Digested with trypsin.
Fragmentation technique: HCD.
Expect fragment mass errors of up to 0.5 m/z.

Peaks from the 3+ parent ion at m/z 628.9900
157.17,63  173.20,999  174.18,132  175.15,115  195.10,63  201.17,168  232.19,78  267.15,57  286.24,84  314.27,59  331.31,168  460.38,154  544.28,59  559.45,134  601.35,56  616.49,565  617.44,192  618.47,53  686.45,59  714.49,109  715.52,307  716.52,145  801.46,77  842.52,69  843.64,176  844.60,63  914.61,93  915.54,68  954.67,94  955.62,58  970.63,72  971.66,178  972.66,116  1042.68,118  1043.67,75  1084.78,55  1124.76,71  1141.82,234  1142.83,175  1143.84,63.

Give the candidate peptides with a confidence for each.
SIYNEHGIQQVGVEVGR
Assignment confidence: near certain, 99%

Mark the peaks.
173.20 is a2, 201.17 is b2, 232.19 is y2, 314.27 is y3-NH3, 331.31 is y3, 460.38 is y4, 559.45 is y5, 616.49 is y6, 617.44 is y6 13C, 715.52 is y7, 716.52 is y7 13C, 801.46 is b7, 843.64 is y8, 844.60 is y8 13C, 914.61 is b8, 915.54 is b8 13C, 954.67 is y9-NH3, 955.62 is y9-NH3 13C, 971.66 is y9, 972.66 is y9 13C, 1042.68 is b9, 1043.67 is b9 13C, 1084.78 is y10, 1124.76 is y11-NH3, 1141.82 is y11, 1142.83 is y11 13C

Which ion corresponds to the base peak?
That's a2 at m/z 173.20, in other words the first 2 residues (SI), charge 1+, minus CO.